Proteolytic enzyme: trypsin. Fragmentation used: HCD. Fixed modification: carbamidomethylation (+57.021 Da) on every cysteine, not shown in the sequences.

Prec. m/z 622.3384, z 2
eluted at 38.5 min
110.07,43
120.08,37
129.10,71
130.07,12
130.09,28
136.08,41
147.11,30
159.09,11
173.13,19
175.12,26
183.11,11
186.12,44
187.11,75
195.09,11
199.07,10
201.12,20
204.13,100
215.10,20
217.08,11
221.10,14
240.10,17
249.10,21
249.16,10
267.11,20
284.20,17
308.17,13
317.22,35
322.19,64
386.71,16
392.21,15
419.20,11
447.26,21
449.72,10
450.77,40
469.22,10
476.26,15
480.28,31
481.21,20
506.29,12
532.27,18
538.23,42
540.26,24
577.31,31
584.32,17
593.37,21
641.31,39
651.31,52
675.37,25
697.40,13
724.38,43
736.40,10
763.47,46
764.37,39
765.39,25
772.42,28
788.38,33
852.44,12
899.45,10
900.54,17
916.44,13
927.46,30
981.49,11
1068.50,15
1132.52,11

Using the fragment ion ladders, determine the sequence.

Precursor m/z 622.3384, charge 2+, neutral mass 1242.662 Da.

y ladder, starting at 19.018 for water plus a proton, read from the C-terminus:
y1 147.11: +128.09 = K
y2 204.13: +57.02 = G
y3 317.22: +113.09 = L/I
y4 480.28: +163.06 = Y
y5 593.37: +113.09 = L/I
y7 763.47: +170.10 = maybe A + V, or G + L/I; order not shown
y8 900.54: +137.07 = H
Last y -> MH+ (whole peptide): 343.13 = a gap (residues unknown)

Starting from a proton (1.007), the b series reads from the N-terminus:
b2 215.10: +214.09 = maybe D + V; order not shown
b4 481.21: +266.11 = maybe E + H; order not shown
b5 538.23: +57.02 = G
b6 651.31: +113.08 = L/I
b8 927.46: +276.15 = maybe L/I + Y; order not shown
Subtract the last b ion from the whole peptide (MH+, less water): 298.20 = a gap (residues unknown)

Across the two ladders, b 215.10 to the complement of y 900.54: 129.04 = E

These steps get as far as {214.09}EHGLLYLGK, leaving the gaps open. Mass does not tell L from I, so L stands for either.

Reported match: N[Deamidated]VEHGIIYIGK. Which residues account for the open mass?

214.09 = N[Deamidated]V (calculated 214.095)
Peptide mass: 1242.661 Da (calculated).

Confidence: very high
Peak assignments: 110.07 = Imm-H; 129.10 = y1-H2O; 130.09 = y1-NH3; 136.08 = Imm-Y; 147.11 = y1; 186.12 = y2-H2O; 187.11 = a2; 195.09 = internal HG; 204.13 = y2; 215.10 = b2; 249.10 = internal EH-H2O; 267.11 = internal EH; 284.20 = internal GII; 308.17 = internal HGI; 317.22 = y3; 447.26 = internal GIIY; 450.77 = y8 2+; 480.28 = y4; 481.21 = b4; 506.29 = y9-H2O 2+; 538.23 = b5; 593.37 = y5; 651.31 = b6; 763.47 = y7; 900.54 = y8; 927.46 = b8